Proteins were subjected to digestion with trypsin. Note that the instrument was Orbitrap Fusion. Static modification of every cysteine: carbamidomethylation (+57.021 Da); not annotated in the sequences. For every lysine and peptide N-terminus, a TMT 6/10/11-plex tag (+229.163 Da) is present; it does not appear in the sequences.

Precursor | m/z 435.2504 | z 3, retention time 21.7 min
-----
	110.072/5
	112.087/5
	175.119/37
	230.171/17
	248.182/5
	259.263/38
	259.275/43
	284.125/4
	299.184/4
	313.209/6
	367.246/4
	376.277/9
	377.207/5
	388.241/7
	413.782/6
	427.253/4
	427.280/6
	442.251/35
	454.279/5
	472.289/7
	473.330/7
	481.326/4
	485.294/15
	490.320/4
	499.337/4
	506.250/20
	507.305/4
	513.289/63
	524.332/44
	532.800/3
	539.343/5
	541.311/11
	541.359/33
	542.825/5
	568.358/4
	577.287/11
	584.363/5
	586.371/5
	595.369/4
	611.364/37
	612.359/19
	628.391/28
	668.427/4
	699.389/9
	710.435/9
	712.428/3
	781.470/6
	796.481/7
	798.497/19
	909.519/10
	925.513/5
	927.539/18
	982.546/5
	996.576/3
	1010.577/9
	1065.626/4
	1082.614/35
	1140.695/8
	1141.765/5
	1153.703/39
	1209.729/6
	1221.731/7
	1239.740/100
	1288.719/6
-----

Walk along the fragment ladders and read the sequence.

A precursor at m/z 435.2504 with charge 3+ means a neutral mass of 1302.729 Da.

y series, C-terminal residue first, counted from water plus a proton (19.018):
y1 175.119: +156.101 = R
y? 541.359: +366.240 = an unread stretch
y? 628.391: +87.032 = S
y? 798.497: +170.106 = possibly A + V, or G + L/I
y? 927.539: +129.042 = E
Gap from the last y ion to MH+: 376.20 = M(+15.99) with the terminal +229.16

Take a proton (1.007) as the start and read the b series from the N-terminus:
b1 377.207: +376.200 = M(+15.99) with the terminal +229.16
b2 506.250: +129.043 = E
b3 577.287: +71.037 = A

b 577.287 plus y 628.391 differs from the neutral mass plus two protons by 99.07 = V

Result: M[Oxidation]EAVS<gap 366.240>R, incomplete where a mass is shown.

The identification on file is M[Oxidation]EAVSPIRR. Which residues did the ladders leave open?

The gap of 366.240 is PIR, calculated 366.238.
Whole peptide: calculated 1302.728 Da, measured 1302.729.

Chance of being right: 99%
Labelled peaks: b3-CH4SO at 513.29; y4-NH3 at 524.33; y5-NH3 at 611.36; y1 at 175.12; b2-CH4SO at 442.25; y4 at 541.36; y5 at 628.39; b2 at 506.25; y7 at 798.50; b4-CH4SO at 612.36; y8 at 927.54; cleaved tag at 230.17; b3 at 577.29; y6-NH3 at 710.44; b5-CH4SO at 699.39; y3-NH3 at 427.28; y2-H2O at 313.21; y7-NH3 at 781.47; b1 at 377.21; immonium R-NH3 at 112.09; internal SPIR at 454.28; b8-CH4SO at 1065.63; internal PIR at 367.25